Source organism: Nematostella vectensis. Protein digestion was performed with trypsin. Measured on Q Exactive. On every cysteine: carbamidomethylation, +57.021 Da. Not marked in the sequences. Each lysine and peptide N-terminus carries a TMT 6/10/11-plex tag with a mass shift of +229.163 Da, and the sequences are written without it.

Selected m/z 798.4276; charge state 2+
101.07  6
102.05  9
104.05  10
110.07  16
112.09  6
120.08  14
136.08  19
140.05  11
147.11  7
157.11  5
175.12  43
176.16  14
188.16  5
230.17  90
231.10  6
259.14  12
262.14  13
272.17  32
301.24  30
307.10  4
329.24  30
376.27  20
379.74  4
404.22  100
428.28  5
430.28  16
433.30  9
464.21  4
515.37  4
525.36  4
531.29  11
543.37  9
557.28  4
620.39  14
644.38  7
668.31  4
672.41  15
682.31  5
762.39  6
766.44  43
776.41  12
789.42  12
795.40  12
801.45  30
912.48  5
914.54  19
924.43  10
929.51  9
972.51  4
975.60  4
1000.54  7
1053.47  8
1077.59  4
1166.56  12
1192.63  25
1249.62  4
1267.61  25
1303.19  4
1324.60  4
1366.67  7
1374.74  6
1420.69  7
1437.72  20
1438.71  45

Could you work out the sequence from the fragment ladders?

At charge 2+, a precursor m/z of 798.4276 gives a neutral mass of 1594.841 Da.

Reading the y ions from the C-terminus, with water plus a proton (19.018) as the start:
y1 175.12: +156.10 = R
y? 404.22: +229.10 = perhaps Q + T (order unknown)
y? 682.31: +278.09 = perhaps D + Y, or F + M, or M + M(+15.99) (order unknown)
y? 795.40: +113.09 = L/I
y? 924.43: +129.03 = E
y? 1053.47: +129.04 = E
y? 1166.56: +113.09 = L/I
y? 1267.61: +101.05 = T
Interval from the last y ion to the full peptide (MH+): 328.24 = V with the terminal +229.16

Stepping through the b ions from the N-terminus, beginning from a proton (1.007):
b1 329.24: +328.23 = V with the terminal +229.16
b2 430.28: +101.04 = T
b3 543.37: +113.09 = L/I
b4 672.41: +129.04 = E
b5 801.45: +129.04 = E
b6 914.54: +113.09 = L/I
b7 1077.59: +163.05 = Y
b8 1192.63: +115.04 = perhaps D

Together the steps give VTLEELY[115.04 Da][229.10 Da]R, with each open stretch written as its mass. Leu and Ile weigh the same, so both are written L.

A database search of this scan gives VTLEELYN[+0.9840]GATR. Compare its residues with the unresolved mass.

- N[+0.9840]: calculated 115.027, observed 115.04
- GAT: calculated 229.106, observed 229.10
The peptide's calculated mass is 1594.841 Da.

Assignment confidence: 99%
Peak annotations:
mz,ion
102.05,imm E
112.09,imm R-NH3
136.08,imm Y
157.11,y1-H2O
175.12,y1
230.17,cleaved tag
259.14,y2-NH3
301.24,a1
329.24,b1
404.22,y4
430.28,b2
515.37,a3
525.36,b3-H2O
543.37,b3
672.41,b4
682.31,y6
789.42,precursor-H2O++
795.40,y7
801.45,b5
914.54,b6
924.43,y8
1053.47,y9
1077.59,b7
1166.56,y10
1192.63,b8
1267.61,y11